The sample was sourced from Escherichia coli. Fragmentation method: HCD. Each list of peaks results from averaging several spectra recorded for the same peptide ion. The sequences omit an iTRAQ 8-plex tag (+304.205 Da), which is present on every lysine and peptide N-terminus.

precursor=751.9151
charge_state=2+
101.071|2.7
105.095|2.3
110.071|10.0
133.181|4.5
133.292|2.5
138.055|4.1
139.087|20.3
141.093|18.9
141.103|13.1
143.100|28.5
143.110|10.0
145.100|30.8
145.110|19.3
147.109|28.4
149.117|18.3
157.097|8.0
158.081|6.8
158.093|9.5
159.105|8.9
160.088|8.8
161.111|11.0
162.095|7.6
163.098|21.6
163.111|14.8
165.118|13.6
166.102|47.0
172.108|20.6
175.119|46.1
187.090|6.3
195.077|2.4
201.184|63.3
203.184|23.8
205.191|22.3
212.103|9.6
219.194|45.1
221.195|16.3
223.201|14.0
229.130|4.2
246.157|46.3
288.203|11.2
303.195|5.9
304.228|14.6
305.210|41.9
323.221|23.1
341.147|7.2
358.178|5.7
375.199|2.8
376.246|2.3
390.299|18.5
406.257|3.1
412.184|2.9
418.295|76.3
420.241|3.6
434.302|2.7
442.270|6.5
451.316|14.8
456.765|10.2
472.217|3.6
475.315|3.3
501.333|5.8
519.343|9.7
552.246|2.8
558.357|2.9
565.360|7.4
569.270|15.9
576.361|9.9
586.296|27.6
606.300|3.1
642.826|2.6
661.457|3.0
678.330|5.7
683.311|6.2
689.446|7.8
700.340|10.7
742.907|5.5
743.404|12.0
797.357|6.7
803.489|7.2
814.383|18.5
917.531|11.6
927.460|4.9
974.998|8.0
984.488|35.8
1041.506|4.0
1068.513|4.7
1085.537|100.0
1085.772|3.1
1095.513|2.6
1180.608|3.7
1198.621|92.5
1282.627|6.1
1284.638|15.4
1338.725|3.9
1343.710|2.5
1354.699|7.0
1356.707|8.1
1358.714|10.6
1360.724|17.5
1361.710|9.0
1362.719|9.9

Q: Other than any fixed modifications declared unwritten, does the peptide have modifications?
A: Negative.

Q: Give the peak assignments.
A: y10 at 1085.537, b1 at 418.295, y2 at 246.157, y1 at 175.119, cleaved tag at 305.210, y9 at 984.488, y5 at 586.296, a1 at 390.299, y7 at 814.383, y5-NH3 at 569.270, parent-NH3^2+ at 743.404, b6 at 917.531, y6 at 700.340, b3 at 576.361, b2 at 519.343, y1-NH3 at 158.093, b4 at 689.446, int PNE at 341.147, b5 at 803.489, y7-NH3 at 797.357, y6-NH3 at 683.311, b2-H2O at 501.333, y3-NH3 at 358.178, parent-H2O^2+ at 742.907, y8 at 927.460, y10-NH3 at 1068.513, y2-NH3 at 229.130, y4-NH3 at 472.217, a4 at 661.457, int PNEA at 412.184, b3-H2O at 558.357, y3 at 375.199

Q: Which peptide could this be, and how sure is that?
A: ITGINNPNEAR (99%)

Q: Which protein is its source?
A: Protein translocase subunit SecD (secD, P0AG90), residues 408 to 418.

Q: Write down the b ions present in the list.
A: b1, b2, b3, b4, b5 and b6.

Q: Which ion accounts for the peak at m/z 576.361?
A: m/z 576.361, ion b3, the first 3 residues (ITG), charge 1+.

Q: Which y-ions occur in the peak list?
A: y1, y2, y3, y5, y6, y7, y8, y9 and y10.